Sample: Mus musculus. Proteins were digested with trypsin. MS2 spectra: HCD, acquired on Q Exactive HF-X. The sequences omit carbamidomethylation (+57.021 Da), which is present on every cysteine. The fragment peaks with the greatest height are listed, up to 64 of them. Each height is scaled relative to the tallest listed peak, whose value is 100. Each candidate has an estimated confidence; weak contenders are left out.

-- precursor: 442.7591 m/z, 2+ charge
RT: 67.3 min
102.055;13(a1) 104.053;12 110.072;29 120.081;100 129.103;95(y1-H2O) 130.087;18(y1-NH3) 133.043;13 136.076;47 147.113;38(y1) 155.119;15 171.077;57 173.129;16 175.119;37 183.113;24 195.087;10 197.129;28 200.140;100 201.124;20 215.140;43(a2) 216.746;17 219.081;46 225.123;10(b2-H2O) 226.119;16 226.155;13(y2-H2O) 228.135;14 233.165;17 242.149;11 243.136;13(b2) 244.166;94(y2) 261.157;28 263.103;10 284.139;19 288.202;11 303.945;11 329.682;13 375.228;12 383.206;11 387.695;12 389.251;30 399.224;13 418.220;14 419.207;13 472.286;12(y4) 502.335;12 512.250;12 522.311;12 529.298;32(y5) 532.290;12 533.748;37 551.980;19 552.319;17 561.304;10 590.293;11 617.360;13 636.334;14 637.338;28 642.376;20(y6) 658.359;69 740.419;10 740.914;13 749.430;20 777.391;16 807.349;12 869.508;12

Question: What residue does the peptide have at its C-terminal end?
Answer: Lysine, K.

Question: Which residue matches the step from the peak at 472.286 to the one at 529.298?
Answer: The distance between the peaks is 57.012, which fits the residue mass of glycine (G), 57.021.

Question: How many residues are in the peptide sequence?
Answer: It has 8 residues.

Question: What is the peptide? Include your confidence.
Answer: EILGLDPK (99%)

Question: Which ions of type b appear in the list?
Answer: b2.

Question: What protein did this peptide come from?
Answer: GDP-fucose protein O-fucosyltransferase 2 (Pofut2, Q8VHI3), residues 398 to 405.

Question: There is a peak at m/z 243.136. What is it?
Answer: The ion b2 gives the peak at m/z 243.136; it corresponds to the first 2 residues (EI), charge 1+.

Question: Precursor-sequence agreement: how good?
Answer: The computed m/z is 442.7580; the error is therefore +2.4 ppm.